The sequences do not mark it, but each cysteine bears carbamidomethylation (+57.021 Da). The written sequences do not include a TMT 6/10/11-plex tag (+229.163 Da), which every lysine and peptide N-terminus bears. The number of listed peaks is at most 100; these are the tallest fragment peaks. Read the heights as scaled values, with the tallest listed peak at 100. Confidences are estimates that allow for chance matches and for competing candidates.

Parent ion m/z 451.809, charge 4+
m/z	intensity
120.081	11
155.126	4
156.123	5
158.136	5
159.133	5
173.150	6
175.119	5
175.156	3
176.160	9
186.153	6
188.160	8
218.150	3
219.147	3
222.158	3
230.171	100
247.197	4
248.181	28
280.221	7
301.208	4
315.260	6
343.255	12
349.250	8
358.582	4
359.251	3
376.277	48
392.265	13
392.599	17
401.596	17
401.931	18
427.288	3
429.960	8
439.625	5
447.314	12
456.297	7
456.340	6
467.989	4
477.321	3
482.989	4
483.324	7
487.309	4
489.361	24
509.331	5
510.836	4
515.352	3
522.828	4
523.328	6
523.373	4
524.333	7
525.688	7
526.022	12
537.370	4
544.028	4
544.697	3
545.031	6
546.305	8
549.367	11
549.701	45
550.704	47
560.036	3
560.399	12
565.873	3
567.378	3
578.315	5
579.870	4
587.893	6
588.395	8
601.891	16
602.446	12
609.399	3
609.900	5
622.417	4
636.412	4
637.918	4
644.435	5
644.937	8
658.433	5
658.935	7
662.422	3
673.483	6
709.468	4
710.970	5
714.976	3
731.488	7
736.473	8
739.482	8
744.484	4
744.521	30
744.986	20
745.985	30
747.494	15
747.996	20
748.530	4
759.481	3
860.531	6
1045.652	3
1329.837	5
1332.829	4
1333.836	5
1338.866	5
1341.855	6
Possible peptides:
#1 KKEEILK, 0.50
#2 KKEELLK, 0.25
#3 KKEEIIK, 0.25
The I/L forms fit the peaks equally well.
Fragment ions (top candidate):
| m/z | ion |
|---|---|
| 376.28 | y1 +K |
| 489.36 | y2 +L |
| 602.45 | y3 +I |
| 731.49 | y4 +E |
| 860.53 | y5 +E |
| 609.40 | y6 2+ +K |
| 537.37 | b3 2+ +KKE |
| 358.58 | b3 3+ |
| 601.89 | b4 2+ +E |
| 401.60 | b4 3+ |
| 658.43 | b5 2+ +I |
| 714.98 | b6 2+ +L |
| 359.25 | y1-NH3 |
| 230.17 | whole tag |
| 401.93 | b4 3+ isotope |
| 609.90 | y6 2+ isotope |
| 658.94 | b5 2+ isotope |

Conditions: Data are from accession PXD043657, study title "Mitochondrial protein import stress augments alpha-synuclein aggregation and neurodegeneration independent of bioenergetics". The material is from Mus musculus. Conditions of this sample: material: spinal cord, Triton X-100 insoluble fraction; extract: 0.5% Triton X-100 insoluble fraction. Proteins were proteolysed with trypsin. Measured on Orbitrap Fusion Lumos.